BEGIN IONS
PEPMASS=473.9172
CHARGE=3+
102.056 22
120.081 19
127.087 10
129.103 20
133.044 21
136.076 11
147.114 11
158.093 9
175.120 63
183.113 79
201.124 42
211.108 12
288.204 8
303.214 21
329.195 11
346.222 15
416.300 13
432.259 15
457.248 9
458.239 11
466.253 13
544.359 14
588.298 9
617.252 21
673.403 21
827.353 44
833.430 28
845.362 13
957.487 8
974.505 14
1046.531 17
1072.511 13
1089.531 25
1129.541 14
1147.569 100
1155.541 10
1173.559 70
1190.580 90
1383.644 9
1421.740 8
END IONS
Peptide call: RTSEIC(cam)EQLKR (very strong)
Elemental formula: C57H102N20O20S; Precursor error: -0.2 ppm; Intensity explained: 22%; Bonds covered: 6 of 10; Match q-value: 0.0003; Source protein: Glycerol kinase (glpK, A0ABD0BJI0); Protein's organism: Enterobacter cloacae; Precursor neutral mass: 1418.730 Da; Residues whose order the peaks leave open: R1-I5
Explained peaks: imm E = 102.056, imm C(cam) = 133.044, y1-17 = 158.093, y1 = 175.120, y2 = 303.214, y3 = 416.300, y4 = 544.359, y5 = 673.403, y6 = 833.430

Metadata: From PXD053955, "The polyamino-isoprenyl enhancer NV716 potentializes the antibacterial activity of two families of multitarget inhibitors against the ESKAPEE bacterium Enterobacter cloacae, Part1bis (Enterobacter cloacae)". Sample origin: Enterobacter cloacae. Experimental condition: strain: ATCC 23355; material: cell lysate; extract: streptavidin enrichment of click-labelled proteins. Digestion protease: trypsin. Note that the instrument was Q Exactive Plus. Fragment peaks have been charge-reduced to 1+ wherever their charge could be determined.